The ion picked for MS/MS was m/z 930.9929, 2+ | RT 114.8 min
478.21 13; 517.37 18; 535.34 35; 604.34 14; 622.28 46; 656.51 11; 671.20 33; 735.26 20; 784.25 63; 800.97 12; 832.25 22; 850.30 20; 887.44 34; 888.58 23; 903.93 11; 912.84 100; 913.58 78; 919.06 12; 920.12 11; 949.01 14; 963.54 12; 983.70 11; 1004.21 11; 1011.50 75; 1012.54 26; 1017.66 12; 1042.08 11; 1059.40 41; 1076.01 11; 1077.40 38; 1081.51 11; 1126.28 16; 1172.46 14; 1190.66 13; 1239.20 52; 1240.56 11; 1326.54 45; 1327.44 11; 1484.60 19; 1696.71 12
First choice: (+42.01)-SLLSDLINLDLSGTTEK (confidence 0.99)
Chemical formula: C80H137N19O31; Mass error: -0.8 ppm; Intensity explained: 52%
Peak labels: 478.21 is y4; 535.34 is y5; 622.28 is y6; 671.20 is b6; 735.26 is y7; 784.25 is b7; 800.97 is y15-H2O 2+; 832.25 is y8-H2O; 850.30 is y8; 963.54 is y9; 1011.50 is b9; 1012.54 is b9 isotope; 1077.40 is y10; 1126.28 is b10; 1172.46 is y11-H2O; 1190.66 is y11; 1326.54 is b12; 1327.44 is b12 isotope; 1484.60 is b14; 1696.71 is b16-H2O

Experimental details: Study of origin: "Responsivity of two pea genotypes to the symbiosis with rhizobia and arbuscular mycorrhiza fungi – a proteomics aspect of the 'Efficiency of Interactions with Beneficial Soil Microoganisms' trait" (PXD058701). Organism: Lathyrus oleraceus. The sample: strain: k-3358 (low responsive); material: root; treatment: Rhizobium leguminosarum bv. viciae RCAM 1026 + arbuscular mycorrhizal fungi; time: 4 weeks growth; medium: non-sterile soil. Digest: trypsin. Peptides were fragmented with CID and the spectra were recorded on LTQ Orbitrap. Fragment m/z values are accurate only to about 0.5.